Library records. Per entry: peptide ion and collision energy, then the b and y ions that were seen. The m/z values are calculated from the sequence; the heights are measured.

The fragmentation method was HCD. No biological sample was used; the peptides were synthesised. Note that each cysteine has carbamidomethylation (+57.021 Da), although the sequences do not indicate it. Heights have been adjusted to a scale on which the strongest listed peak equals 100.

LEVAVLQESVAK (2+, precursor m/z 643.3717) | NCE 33
(147.113,4) y1
(218.150,7) y2
(243.134,100) b2
(317.218,4) y3
(342.202,26) b3
(387.721,1) y7 2+
(404.250,13) y4
(413.239,18) b4
(437.256,1) y8 2+
(512.308,4) b5
(533.293,11) y5
(661.352,18) y6
(774.436,41) y7
(873.504,25) y8
(944.541,33) y9
(1043.609,23) y10
(1172.652,3) y11

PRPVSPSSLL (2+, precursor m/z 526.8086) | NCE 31
(132.102,25) y1
(245.186,26) y2
(254.161,18) b2
(269.161,3) b5 2+
(317.687,7) b6 2+
(332.218,3) y3
(361.203,9) b7 2+
(404.719,25) b8 2+
(450.282,13) b4
(461.261,10) b9 2+
(516.303,10) y5
(537.314,43) b5
(721.399,24) b7
(799.456,3) y8
(808.431,100) b8
(921.515,46) b9

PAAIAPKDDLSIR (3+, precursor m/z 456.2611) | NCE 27
(169.097,36) b2
(175.119,24) y1
(240.134,19) b3
(288.203,4) y2
(353.218,10) b4
(375.235,9) y3
(382.719,11) b8 2+
(423.738,8) y7 2+
(424.255,26) b5
(440.232,5) b9 2+
(472.264,55) y8 2+
(488.319,19) y4
(507.783,40) y9 2+
(564.325,16) y10 2+
(599.843,67) y11 2+
(603.346,35) y5
(635.362,100) y12 2+
(718.373,72) y6
(846.468,10) y7
(943.521,22) y8
(1014.558,4) y9

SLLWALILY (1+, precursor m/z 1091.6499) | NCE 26
(314.207,10) b3
(500.287,15) b4
(571.324,47) b5
(684.408,100) b6
(797.492,85) b7
(910.576,30) b8

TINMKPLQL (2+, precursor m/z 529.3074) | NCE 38
(132.102,36) y1
(215.139,61) b2
(260.160,44) y2
(329.182,35) b3
(373.245,9) y3
(460.222,6) b4
(470.297,100) y4
(598.392,35) y5
(685.370,5) b6
(729.433,10) y6
(843.476,35) y7

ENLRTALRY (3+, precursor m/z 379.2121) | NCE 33
(182.081,14) y1
(226.137,1) y3 2+
(244.093,2) b2
(338.182,30) y2
(390.230,56) y6 2+
(446.772,56) y7 2+
(451.266,100) y3
(503.793,33) y8 2+
(522.303,48) y4
(623.351,52) y5

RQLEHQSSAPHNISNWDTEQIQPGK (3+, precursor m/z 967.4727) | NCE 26
(204.134,12) y2
(301.187,100) y3
(429.246,12) y4
(519.260,8) b9 2+
(636.316,16) b11 2+
(693.337,28) b12 2+
(749.879,44) b13 2+
(793.395,8) b14 2+
(850.417,16) b15 2+
(900.479,12) y8
(932.453,12) y16 2+
(943.456,16) b16 2+
(1000.970,20) b17 2+
(1037.512,28) b9
(1116.015,12) b19 2+
(1180.044,24) b20 2+
(1236.586,12) b21 2+
(1300.615,52) b22 2+
(1315.628,8) y11
(1402.660,20) y12

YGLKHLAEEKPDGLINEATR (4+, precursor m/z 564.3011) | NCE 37
(175.119,16) y1
(221.092,8) b2
(276.167,12) y2
(300.169,2) b5 2+
(334.176,2) b3
(347.204,32) y3
(356.711,4) b6 2+
(392.229,4) b7 2+
(456.751,3) b8 2+
(461.242,2) b12 3+
(462.271,4) b4
(476.246,32) y4
(517.944,1) b14 3+
(521.272,2) b9 2+
(543.283,3) y10 2+
(585.319,6) b10 2+
(590.289,100) y5
(598.311,3) y16 3+
(599.330,8) b5
(607.330,3) y11 2+
(633.846,1) b11 2+
(671.852,2) y12 2+
(691.359,4) b12 2+
(697.711,1) y19 3+
(703.373,22) y6
(712.414,10) b6
(719.870,7) b13 2+
(736.373,1) y13 2+
(771.892,3) y14 2+
(776.412,15) b14 2+
(783.451,6) b7
(816.457,2) y7
(828.434,2) y15 2+
(832.954,1) b15 2+
(873.479,9) y8
(896.963,1) y16 2+
(912.494,5) b8
(954.497,1) b17 2+
(988.506,4) y9
(1041.536,8) b9
(1085.559,16) y10
(1169.631,4) b10

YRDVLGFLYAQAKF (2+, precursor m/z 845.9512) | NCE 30
(294.181,100) y2
(320.172,11) b2
(365.218,43) y3
(426.224,14) b7 2+
(435.199,17) b3
(482.766,24) b8 2+
(493.277,20) y4
(534.267,15) b4
(564.314,51) y5
(599.816,12) b10 2+
(647.351,33) b5
(699.364,12) b12 2+
(704.373,19) b6
(727.377,24) y6
(851.441,50) b7
(964.525,99) b8
(1044.551,11) y9
(1127.588,54) b9
(1198.625,65) b10
(1326.684,75) b11
(1397.721,71) b12

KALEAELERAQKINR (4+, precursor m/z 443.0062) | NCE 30
(175.119,7) y1
(200.139,3) b2
(201.627,3) y3 2+
(257.155,2) b5 2+
(265.674,4) y4 2+
(289.162,17) y2
(295.851,2) y7 3+
(313.223,7) b3
(376.560,16) y9 3+
(402.246,24) y3
(419.574,4) y10 3+
(442.266,14) b4
(443.253,100) y11 3+
(486.267,6) y12 3+
(494.288,3) b13 3+
(507.794,58) y8 2+
(513.303,20) b5
(520.790,1) b9 2+
(523.962,14) y13 3+
(530.341,7) y4
(547.641,16) y14 3+
(564.336,98) y9 2+
(620.338,15) b11 2+
(628.857,39) y10 2+
(642.346,14) b6
(664.376,57) y11 2+
(684.386,5) b12 2+
(728.897,59) y12 2+
(755.430,1) b7
(785.439,3) y13 2+

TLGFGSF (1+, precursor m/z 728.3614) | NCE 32
(166.086,35) y1
(215.139,65) b2
(253.118,49) y2
(272.160,100) b3
(310.140,22) y3
(419.229,16) b4
(457.208,17) y4
(476.250,7) b5
(514.230,17) y5

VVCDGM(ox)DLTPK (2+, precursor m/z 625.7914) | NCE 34
(147.113,27) y1
(199.144,49) b2
(244.166,100) y2
(345.213,34) y3
(359.175,12) b3
(458.297,17) y4
(526.723,34) y9 2+
(573.324,9) y5
(576.257,3) y10 2+
(720.360,3) y6
(777.381,25) y7
(892.408,52) y8
(1052.439,49) y9
(1151.507,2) y10

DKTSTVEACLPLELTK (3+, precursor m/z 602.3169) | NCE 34
(147.113,9) y1
(173.092,2) b3 2+
(244.129,5) b2
(248.160,15) y2
(345.177,4) b3
(350.716,21) y6 2+
(361.245,10) y3
(381.187,4) b7 2+
(407.258,2) y7 2+
(416.706,2) b8 2+
(432.209,2) b4
(490.287,12) y4
(533.257,7) b5
(603.371,10) y5
(632.325,12) b6
(700.424,100) y6
(761.368,13) b7
(813.508,14) y7
(832.405,9) b8
(973.539,8) y8
(992.435,6) b9
(1044.576,5) y9
(1105.519,1) b10
(1173.618,2) y10

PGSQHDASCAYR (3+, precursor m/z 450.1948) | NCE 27
(155.081,6) b2
(175.119,7) y1
(242.114,2) b3
(254.119,17) b5 2+
(285.129,4) y4 2+
(311.633,85) b6 2+
(328.645,3) y5 2+
(338.182,7) y2
(347.151,26) b7 2+
(364.163,1) y6 2+
(370.172,8) b4
(390.667,8) b8 2+
(409.219,19) y3
(470.683,3) b9 2+
(490.206,25) y8 2+
(506.201,2) b10 2+
(507.231,5) b5
(554.235,2) y9 2+
(569.250,25) y4
(597.751,15) y10 2+
(622.258,4) b6
(626.262,100) y11 2+
(656.282,48) y5
(693.295,3) b7
(727.319,36) y6
(780.327,2) b8
(842.346,29) y7
(979.405,6) y8